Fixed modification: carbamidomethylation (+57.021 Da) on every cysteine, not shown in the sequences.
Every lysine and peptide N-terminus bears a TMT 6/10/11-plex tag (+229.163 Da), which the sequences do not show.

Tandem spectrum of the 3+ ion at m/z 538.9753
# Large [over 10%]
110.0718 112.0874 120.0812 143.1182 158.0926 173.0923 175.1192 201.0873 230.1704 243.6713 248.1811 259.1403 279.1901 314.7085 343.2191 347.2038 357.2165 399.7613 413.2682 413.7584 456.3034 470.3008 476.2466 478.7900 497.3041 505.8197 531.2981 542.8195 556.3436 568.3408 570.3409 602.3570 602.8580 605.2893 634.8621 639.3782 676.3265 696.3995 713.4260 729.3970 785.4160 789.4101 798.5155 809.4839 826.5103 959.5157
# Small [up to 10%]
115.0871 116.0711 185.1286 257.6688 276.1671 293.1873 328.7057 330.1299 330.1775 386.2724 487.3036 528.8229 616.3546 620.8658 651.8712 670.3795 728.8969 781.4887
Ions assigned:
175.1192 → y(1)
276.1671 → y(2)
347.2038 → y(3)
476.2466 → y(4)
605.2893 → y(5)
676.3265 → y(6)
789.4101 → y(7)
959.5157 → y(9)
386.2724 → b(1)
257.6688 → b(2)(2+)
293.1873 → b(3)(2+)
328.7057 → b(4)(2+)
713.4260 → b(5)
357.2165 → b(5)(2+)
826.5103 → b(6)
413.7584 → b(6)(2+)
470.3008 → b(7)(2+)
505.8197 → b(8)(2+)
570.3409 → b(9)(2+)
634.8621 → b(10)(2+)
670.3795 → b(11)(2+)
158.0926 → y(1)-NH3
259.1403 → y(2)-NH3
330.1775 → y(3)-NH3
497.3041 → b(2)-NH3
568.3408 → b(3)-NH3
639.3782 → b(4)-NH3
696.3995 → b(5)-NH3
809.4839 → b(6)-NH3
798.5155 → a(6)
173.0923 → internal AT
185.1286 → internal IA
201.0873 → internal AE
330.1299 → internal AEE
112.0874 → immonium R-NH3
230.1704 → intact tag
First choice: RQAAGIIAEEATR
Match confidence: 99%
Mods: only the fixed ones | Chemical formula: C65[13C]4H120N21[15N]O22 | Calculated monoisotopic mass: 1613.9052 Da | Precursor mass error: -0.7 ppm | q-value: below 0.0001 | Residues the ladder does not order: none

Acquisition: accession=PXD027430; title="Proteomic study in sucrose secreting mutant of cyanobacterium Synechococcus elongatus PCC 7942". Organism(s): Synechococcus elongatus PCC 7942 = FACHB-805. Recorded for this sample: strain: PCC 7942. The peptides result from digestion with trypsin. The peptides were measured on Q Exactive HF.